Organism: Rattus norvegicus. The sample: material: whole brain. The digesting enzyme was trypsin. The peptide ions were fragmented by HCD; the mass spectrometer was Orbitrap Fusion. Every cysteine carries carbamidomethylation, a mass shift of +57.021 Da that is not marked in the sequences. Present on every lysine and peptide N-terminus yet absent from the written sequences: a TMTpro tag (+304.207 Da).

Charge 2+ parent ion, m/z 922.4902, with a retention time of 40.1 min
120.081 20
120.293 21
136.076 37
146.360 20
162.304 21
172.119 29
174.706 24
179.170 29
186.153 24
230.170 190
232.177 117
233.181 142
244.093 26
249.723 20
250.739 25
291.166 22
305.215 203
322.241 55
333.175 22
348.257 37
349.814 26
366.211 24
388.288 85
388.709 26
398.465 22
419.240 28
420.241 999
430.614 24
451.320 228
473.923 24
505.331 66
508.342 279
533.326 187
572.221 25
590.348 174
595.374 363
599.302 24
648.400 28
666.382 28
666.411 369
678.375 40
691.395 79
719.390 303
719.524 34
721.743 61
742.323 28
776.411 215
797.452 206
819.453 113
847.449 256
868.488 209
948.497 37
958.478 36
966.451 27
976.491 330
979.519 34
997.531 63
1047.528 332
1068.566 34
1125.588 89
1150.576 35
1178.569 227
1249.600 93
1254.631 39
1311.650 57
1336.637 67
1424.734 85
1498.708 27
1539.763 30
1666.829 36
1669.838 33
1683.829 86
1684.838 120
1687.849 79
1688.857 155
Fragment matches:
451.32: y1
508.34: y2
595.37: y3
666.41: y4
797.45: y5
868.49: y6
997.53: y7
1068.57: y8
1125.59: y9
1254.63: y10
1311.65: y11
1424.73: y12
420.24: b1
533.33: b2
590.35: b3
719.39: b4
776.41: b5
847.45: b6
976.49: b7
1047.53: b8
1178.57: b9
1249.60: b10
1336.64: b11
648.40: y4-H2O
979.52: y7-H2O
958.48: b7-H2O
505.33: a2
691.40: a4
819.45: a6
948.50: a7
1150.58: a9
244.09: int. GEG
305.22: whole tag
First choice: DLGEGAEAMASGK (secure)
Modifications: only the fixed ones; Error: +0.9 ppm; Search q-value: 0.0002; Source protein: Chloride intracellular channel protein 6 (Clic6, Q811Q2); Position in protein: 49-61; Species: Rattus norvegicus; Observed mass: 1842.966 Da; Residues the ladder does not order: none